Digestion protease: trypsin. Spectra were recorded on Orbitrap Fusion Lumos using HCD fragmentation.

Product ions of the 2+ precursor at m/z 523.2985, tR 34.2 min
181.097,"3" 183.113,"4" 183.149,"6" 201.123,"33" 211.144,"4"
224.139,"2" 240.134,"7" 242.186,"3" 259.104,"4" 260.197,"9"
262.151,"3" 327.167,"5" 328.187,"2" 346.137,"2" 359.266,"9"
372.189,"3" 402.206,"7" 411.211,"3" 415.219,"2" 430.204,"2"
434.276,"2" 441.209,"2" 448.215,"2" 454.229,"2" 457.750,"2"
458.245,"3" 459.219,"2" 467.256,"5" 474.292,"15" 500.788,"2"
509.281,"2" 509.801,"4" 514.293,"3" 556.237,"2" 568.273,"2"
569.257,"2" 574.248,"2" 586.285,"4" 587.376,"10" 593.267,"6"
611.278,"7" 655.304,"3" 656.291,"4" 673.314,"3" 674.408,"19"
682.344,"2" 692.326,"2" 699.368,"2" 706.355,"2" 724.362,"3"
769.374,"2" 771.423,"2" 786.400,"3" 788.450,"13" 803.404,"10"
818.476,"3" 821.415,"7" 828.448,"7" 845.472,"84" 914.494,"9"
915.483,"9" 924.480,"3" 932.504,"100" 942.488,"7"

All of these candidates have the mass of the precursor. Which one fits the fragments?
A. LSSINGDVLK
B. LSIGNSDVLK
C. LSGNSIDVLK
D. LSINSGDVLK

Which one? C, LSGNSIDVLK.

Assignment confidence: secure, 99%
Peak annotations: {"183.113": "b2-H2O", "201.123": "b2", "240.134": "b3-H2O", "242.186": "y2-H2O", "259.104": "int(SGN)", "260.197": "y2", "328.187": "int(IDV)", "346.137": "int(SGNS)", "359.266": "y3", "372.189": "b4", "415.219": "int(SIDV)", "441.209": "b5-H2O", "457.750": "y9-H2O++", "458.245": "y9-NH3++", "459.219": "b5", "474.292": "y4", "514.293": "prec-H2O++", "587.376": "y5", "674.408": "y6", "769.374": "b8-NH3", "771.423": "y7-NH3", "786.400": "b8", "788.450": "y7", "828.448": "y8-NH3", "845.472": "y8", "914.494": "y9-H2O", "915.483": "y9-NH3", "932.504": "y9"}